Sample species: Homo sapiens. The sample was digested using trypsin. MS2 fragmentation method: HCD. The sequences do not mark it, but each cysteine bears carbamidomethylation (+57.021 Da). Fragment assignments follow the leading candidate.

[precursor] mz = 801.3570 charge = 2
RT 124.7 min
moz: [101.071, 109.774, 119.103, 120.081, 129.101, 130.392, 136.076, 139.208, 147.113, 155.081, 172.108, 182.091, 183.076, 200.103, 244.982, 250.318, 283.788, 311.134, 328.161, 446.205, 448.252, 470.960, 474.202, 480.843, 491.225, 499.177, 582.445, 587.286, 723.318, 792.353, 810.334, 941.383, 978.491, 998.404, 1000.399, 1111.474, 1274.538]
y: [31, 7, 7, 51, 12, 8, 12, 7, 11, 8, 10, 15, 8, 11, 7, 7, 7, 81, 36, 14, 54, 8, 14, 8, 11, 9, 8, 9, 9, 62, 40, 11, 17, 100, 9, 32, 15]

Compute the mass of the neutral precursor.
Subtract 1.00728 from the m/z and multiply the result by 2: 1600.699 Da.

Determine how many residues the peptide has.
14 residues.

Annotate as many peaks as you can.
147.11 -> y1+ | 448.25 -> y4+ | 723.32 -> y6+ | 810.33 -> y7+ | 941.38 -> y8+ | 998.40 -> y9+ | 1111.47 -> y10+ | 1274.54 -> y11+ | 200.10 -> b2+ | 328.16 -> b3+ | 491.23 -> b4+ | 129.10 -> y1-H2O+ | 182.09 -> b2-H2O+ | 183.08 -> b2-NH3+ | 311.13 -> b3-NH3+ | 474.20 -> b4-NH3+ | 587.29 -> b5-NH3+ | 101.07 -> a1+ | 172.11 -> a2+ | 792.35 -> precursor-H2O++ | 155.08 -> internal GP | 120.08 -> immonium F | 136.08 -> immonium Y

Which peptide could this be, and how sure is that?
QAQYLGMSCDGPFK, probability 99%